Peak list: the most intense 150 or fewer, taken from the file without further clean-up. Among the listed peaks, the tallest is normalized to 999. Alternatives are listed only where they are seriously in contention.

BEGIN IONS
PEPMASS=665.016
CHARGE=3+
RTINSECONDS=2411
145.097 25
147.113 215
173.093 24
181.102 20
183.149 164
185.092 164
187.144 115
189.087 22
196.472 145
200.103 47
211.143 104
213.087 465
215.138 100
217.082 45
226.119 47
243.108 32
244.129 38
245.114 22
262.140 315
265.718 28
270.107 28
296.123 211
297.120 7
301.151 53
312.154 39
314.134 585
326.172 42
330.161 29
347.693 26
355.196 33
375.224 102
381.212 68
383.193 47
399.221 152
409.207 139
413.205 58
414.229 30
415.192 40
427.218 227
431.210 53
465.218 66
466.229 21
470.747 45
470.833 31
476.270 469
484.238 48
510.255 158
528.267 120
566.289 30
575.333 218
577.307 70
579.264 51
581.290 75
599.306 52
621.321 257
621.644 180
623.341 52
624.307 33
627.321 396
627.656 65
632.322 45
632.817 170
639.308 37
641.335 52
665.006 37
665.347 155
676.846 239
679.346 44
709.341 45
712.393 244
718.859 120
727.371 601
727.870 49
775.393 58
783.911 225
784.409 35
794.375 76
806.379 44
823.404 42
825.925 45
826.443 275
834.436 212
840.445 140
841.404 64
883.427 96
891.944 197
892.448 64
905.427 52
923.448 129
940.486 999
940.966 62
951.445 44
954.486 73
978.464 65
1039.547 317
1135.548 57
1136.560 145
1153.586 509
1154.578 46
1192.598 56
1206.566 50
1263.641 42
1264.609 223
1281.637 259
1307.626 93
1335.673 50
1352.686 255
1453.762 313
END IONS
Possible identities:
1) IPDTLTAQNVNNHVTLDK [high]
Mods: none
Molecular formula: C85H141N25O30
Bond coverage: 17 of 17
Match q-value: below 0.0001
Source protein: Uncharacterized protein (SMACR_06292, A0A8S8ZWH9)
Species: Sordaria macrospora
Annotation: [(147.113, "y1 +K"), (262.140, "y2 +D"), (375.224, "y3 +L"), (476.270, "y4 +T"), (575.333, "y5 +V"), (826.443, "y7 +NH"), (940.486, "y8 +N"), (470.747, "y8++"), (1039.547, "y9 +V"), (1153.586, "y10 +N"), (577.307, "y10++"), (641.335, "y11++ +Q"), (1352.686, "y12 +A"), (676.846, "y12++"), (1453.762, "y13 +T"), (727.371, "y13++"), (783.911, "y14++ +L"), (834.436, "y15++ +T"), (891.944, "y16++ +D"), (627.321, "y17+++ +P"), (211.143, "b2 +IP"), (326.172, "b3 +D"), (427.218, "b4 +T"), (712.393, "b7 +LTA"), (840.445, "b8 +Q"), (954.486, "b9 +N"), (1281.637, "b12 +VNN"), (244.129, "y2-H2O"), (245.114, "y2-NH3"), (347.693, "y6-H2O++"), (923.448, "y8-NH3"), (1136.560, "y10-NH3"), (632.322, "y11-H2O++"), (632.817, "y11-NH3++"), (1335.673, "y12-NH3"), (718.859, "y13-NH3++"), (775.393, "y14-NH3++"), (825.925, "y15-NH3++"), (883.427, "y16-NH3++"), (409.207, "b4-H2O"), (623.341, "b6-H2O"), (823.404, "b8-NH3"), (1263.641, "b12-H2O"), (1264.609, "b12-NH3"), (183.149, "a2"), (399.221, "a4"), (145.097, "int TA-CO"), (173.093, "int TA"), (185.092, "int PD-CO"), (187.144, "int TL-CO"), (189.087, "int DT-CO"), (200.103, "int AQ"), (213.087, "int PD"), (215.138, "int TL"), (217.082, "int DT"), (243.108, "int QN"), (296.123, "int PDT-H2O"), (301.151, "int TAQ"), (314.134, "int PDT"), (415.192, "int TAQN"), (431.210, "int DTLT"), (465.218, "int VNNH"), (528.267, "int PDTLT"), (599.306, "int PDTLTA"), (627.656, "y17+++ 13C"), (727.870, "y13++ 13C"), (784.409, "y14++ 13C"), (892.448, "y16++ 13C")]

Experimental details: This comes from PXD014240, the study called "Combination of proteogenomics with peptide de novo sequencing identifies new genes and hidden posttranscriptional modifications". The sample material stems from Sordaria macrospora. Conditions of this sample: strain: R19027 (wild type); genotype: wild type; genome: PRJNA391581; material: mycelium; time: 7 days; medium: BMM liquid medium; method: trypsin digestion, pH 8. The digestion used trypsin.